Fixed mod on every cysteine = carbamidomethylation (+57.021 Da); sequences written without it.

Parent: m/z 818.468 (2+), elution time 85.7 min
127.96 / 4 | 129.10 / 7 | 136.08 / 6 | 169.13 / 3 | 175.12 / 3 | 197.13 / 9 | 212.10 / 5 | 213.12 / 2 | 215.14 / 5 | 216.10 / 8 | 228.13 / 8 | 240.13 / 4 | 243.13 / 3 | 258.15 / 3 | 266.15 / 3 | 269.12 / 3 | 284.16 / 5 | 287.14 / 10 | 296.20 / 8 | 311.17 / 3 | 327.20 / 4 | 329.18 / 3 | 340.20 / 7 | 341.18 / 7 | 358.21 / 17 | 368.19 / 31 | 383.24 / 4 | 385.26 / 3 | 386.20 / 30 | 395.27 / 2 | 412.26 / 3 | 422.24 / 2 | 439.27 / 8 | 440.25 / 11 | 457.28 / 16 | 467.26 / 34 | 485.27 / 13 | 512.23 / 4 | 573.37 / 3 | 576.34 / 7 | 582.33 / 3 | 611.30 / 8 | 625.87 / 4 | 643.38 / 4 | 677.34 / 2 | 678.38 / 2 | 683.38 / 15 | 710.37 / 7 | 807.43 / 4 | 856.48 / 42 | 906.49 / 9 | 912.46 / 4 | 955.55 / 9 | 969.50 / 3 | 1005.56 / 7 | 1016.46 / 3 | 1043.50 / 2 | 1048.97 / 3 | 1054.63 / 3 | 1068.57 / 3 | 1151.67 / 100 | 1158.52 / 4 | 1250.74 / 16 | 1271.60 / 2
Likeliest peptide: GTAGVVPVVPGEVEVVK (0.90)
Share of listed intensity explained: 70% | Bond coverage: 7 of 16 | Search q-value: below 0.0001
Peak identities: 129.10 (y1-H2O); 169.13 (internal-VP-CO); 197.13 (internal-VP); 212.10 (b3-H2O); 228.13 (internal-AGV); 269.12 (b4-H2O); 287.14 (b4); 296.20 (internal-VVP); 327.20 (internal-AGVV); 329.18 (internal-TAGV); 358.21 (a5); 368.19 (b5-H2O); 386.20 (b5); 395.27 (internal-VVPV); 457.28 (a6); 467.26 (b6-H2O); 485.27 (b6); 512.23 (internal-PGEVE); 573.37 (y5); 576.34 (y11 2+); 582.33 (b7); 611.30 (internal-PGEVEV); 625.87 (y12 2+); 856.48 (y8); 955.55 (y9); 1151.67 (y11); 1250.74 (y12)

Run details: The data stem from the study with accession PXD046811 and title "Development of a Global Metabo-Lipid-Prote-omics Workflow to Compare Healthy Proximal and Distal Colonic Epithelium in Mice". Sample organism: Mus musculus. The sample: genotype: wild type; health: healthy. Digest: trypsin. Fragmentation: HCD; instrument: Q Exactive HF-X.